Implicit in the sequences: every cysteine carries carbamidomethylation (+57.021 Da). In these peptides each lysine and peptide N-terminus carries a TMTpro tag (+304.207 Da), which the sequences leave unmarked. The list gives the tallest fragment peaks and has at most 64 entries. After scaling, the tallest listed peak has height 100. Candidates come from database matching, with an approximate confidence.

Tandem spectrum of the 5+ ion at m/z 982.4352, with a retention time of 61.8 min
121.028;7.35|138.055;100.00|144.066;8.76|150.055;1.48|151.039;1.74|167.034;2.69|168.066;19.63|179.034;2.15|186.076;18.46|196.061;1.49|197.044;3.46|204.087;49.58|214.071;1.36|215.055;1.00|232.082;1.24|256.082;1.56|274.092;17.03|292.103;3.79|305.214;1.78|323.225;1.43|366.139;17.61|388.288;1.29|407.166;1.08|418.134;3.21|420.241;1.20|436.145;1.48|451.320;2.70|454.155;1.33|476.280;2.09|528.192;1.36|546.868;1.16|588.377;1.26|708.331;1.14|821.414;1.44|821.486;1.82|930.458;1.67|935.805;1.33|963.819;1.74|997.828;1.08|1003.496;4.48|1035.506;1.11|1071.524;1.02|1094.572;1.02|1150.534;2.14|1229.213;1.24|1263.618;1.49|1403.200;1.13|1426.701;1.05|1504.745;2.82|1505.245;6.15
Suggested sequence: DQCIVDDITYNVNDTFHK plus an N-glycan near 2102 Da; its composition is open, taking the precursor as the M+1 isotope peak
Conf.: high
Neutral mass: 4907.140 Da
Peak labels:
oxonium HexNAc fragment 138.055
oxonium HexNAc fragment 144.066
oxonium HexNAc-2H2O 168.066
oxonium HexNAc-H2O 186.076
oxonium HexNAc 204.087
intact tag 305.214
oxonium HexHexNAc 366.139
b1+ 420.241
y1+ 451.320
oxonium Hex2HexNAc 528.192
y2+ 588.377
b3+ 708.331
b4+ 821.414
Y0+++ 935.805
Y1+++ 1003.496
b6+ 1035.506
b7+ 1150.534
b8+ 1263.618
Y0++ 1403.200
Y1++ 1504.745
Y1++ M+1 1505.245

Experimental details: The sample was prepared from Homo sapiens. Experimental condition: material: aortic valve leaflet; extract: guanidine HCl extract, glycopeptide enriched (HILIC-Z); multiplexed groups: control valve, noncalcified and calcified regions of diseased valve, pooled reference. Digested with trypsin. Spectra were acquired by HCD fragmentation; the instrument was Orbitrap Ascend.